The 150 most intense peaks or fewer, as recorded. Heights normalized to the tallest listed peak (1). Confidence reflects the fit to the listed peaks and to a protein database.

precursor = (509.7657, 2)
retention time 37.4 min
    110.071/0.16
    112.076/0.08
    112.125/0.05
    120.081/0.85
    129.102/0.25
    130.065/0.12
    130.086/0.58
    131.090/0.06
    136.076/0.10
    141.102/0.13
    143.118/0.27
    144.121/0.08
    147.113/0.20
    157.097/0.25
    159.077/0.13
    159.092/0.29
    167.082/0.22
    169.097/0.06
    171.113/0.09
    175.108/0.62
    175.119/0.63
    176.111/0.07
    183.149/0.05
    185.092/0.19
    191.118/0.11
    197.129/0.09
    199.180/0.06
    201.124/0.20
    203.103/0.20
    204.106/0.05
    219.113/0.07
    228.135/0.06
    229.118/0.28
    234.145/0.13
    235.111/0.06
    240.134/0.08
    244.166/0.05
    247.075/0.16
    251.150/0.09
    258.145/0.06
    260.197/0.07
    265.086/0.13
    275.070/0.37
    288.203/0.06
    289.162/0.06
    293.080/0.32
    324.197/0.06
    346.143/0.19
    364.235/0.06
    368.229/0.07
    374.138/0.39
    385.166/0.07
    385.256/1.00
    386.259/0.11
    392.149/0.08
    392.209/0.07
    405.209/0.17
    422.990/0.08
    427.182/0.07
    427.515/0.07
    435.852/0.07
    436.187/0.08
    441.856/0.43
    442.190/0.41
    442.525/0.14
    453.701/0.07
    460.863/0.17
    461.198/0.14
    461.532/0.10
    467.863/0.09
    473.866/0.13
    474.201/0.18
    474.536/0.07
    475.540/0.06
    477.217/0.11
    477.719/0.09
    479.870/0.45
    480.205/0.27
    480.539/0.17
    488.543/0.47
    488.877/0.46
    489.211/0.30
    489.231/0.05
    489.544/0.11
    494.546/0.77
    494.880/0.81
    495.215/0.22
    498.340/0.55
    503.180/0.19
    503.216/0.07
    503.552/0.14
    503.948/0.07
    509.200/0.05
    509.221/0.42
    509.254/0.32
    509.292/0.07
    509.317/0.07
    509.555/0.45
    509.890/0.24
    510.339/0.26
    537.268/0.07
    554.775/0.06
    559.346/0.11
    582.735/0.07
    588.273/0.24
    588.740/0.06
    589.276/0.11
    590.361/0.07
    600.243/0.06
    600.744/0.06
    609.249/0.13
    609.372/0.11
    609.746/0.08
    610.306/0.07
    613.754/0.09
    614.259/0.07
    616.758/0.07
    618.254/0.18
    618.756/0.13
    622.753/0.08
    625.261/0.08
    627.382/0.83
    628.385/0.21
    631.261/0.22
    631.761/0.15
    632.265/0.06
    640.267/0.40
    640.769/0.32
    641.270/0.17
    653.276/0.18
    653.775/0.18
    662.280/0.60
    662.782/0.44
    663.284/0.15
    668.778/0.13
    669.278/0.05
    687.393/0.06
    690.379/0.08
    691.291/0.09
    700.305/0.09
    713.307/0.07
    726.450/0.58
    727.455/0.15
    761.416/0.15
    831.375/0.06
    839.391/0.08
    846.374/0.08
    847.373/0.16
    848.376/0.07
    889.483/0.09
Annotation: y1 +R (175.119); y2 +I (288.203); y7 (889.483); b2 +EV (229.118); b5 +EME (618.254); b5-18 (600.243); b6-18 (713.307); a2 (201.124)
First choice: EVEMEIIR (confidence 50%); else DMELELLR (confidence 35%); else another sequence or form (confidence 15%)
More than one sequence is compatible with the scan.

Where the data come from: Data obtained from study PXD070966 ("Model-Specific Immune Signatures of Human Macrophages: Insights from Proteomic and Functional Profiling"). Species sampled: Homo sapiens. The protein sample was treated with trypsin for digestion. Which instrument and fragmentation? Orbitrap Exploris 480 and HCD.